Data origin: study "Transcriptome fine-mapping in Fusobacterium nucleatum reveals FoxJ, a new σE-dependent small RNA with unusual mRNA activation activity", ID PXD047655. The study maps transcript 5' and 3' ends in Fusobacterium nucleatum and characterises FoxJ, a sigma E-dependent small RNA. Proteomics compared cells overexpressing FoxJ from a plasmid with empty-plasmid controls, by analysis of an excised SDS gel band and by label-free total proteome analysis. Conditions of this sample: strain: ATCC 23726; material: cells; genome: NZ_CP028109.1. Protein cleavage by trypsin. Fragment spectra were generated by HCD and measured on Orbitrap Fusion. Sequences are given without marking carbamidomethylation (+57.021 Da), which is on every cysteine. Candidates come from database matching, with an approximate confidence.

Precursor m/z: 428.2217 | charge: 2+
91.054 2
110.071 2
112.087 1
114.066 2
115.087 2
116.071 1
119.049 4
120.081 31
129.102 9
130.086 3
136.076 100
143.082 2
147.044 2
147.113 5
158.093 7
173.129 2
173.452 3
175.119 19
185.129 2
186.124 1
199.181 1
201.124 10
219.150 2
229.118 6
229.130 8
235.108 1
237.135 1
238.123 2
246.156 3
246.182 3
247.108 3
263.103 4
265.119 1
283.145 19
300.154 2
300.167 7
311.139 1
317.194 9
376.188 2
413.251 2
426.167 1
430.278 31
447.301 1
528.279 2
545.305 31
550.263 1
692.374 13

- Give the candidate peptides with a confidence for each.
  - YFDIAAR 99%

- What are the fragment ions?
  immonium R-NH3: 112.087
internal AA-CO: 115.087
immonium F: 120.081
immonium Y: 136.076
internal AA: 143.082
y1-NH3: 158.093
y1: 175.119
internal IA: 185.129
internal DI-CO: 201.124
internal DI: 229.118
y2-NH3: 229.130
internal FD-CO: 235.108
y2: 246.156
internal FD: 263.103
a2: 283.145
internal DIA: 300.154
y3-NH3: 300.167
b2: 311.139
y3: 317.194
internal FDI: 376.188
y4-NH3: 413.251
b3: 426.167
y4: 430.278
y5-NH3: 528.279
y5: 545.305
y6: 692.374

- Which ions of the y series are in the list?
  y1, y2, y3, y4, y5 and y6.

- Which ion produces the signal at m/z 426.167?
  Ion b3 is the peak at m/z 426.167: the first 3 residues (YFD), charge 1+.